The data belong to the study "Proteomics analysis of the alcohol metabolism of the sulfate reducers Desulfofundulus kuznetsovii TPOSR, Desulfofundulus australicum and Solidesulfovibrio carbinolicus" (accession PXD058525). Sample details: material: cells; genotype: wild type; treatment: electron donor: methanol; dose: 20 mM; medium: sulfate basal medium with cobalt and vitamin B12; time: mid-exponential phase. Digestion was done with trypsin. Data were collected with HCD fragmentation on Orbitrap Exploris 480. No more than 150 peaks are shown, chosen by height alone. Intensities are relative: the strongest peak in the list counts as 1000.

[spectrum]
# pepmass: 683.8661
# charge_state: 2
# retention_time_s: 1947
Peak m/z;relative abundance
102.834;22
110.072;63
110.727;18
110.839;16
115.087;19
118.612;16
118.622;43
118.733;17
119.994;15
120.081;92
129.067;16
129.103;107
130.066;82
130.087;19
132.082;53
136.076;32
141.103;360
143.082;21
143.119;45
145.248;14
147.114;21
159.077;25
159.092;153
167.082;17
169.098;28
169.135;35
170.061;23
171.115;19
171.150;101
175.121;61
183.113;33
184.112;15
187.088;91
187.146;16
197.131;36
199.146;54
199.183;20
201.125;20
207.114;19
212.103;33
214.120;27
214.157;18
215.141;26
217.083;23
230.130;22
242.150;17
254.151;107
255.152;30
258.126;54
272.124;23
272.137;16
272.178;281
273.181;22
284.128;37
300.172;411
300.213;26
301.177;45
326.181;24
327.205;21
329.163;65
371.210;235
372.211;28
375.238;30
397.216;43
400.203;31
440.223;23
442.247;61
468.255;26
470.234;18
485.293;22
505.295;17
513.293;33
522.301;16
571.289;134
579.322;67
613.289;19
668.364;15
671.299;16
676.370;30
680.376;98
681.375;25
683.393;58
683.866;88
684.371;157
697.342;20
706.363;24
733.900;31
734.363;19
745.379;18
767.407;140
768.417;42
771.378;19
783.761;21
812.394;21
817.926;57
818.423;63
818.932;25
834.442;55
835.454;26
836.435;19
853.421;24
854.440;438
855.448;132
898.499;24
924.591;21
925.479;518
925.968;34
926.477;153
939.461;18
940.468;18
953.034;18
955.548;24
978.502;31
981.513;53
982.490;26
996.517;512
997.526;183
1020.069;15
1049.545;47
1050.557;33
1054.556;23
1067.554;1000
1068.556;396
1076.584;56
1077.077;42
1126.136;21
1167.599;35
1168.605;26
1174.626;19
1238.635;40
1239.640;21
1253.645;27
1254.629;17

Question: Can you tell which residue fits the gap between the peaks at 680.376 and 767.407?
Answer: The match is serine (S): gap 87.031, residue mass 87.032.

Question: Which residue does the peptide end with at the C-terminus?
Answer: R (arginine).

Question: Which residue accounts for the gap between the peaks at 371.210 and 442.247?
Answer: The peaks are 71.037 apart, matching alanine (A) with residue mass 71.037.

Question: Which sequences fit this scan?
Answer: LWAAASSTGFSLR
Assignment confidence: 99%

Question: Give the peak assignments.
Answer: 115.087 int AA-CO | 120.081 F immonium | 143.082 int AA | 159.077 int AS | 159.092 W immonium | 175.121 y1 | 183.113 int SL-H2O | 201.125 int SL | 214.120 int AAA | 230.130 int WA-CO | 258.126 int WA | 272.178 a2 | 273.181 a2+i | 300.172 b2 | 301.177 b2+i | 329.163 int WAA | 371.210 b3 | 372.211 b3+i | 375.238 y3 | 400.203 int WAAA | 442.247 b4 | 522.301 y4 | 579.322 y5 | 680.376 y6 | 681.375 y6+i | 683.866 p^2 | 767.407 y7 | 768.417 y7+i | 836.435 y8-H2O | 854.440 y8 | 855.448 y8+i | 925.479 y9 | 926.477 y9+i | 978.502 y10-H2O | 996.517 y10 | 997.526 y10+i | 1049.545 y11-H2O | 1050.557 y11-H2O+i | 1067.554 y11 | 1068.556 y11+i | 1253.645 y12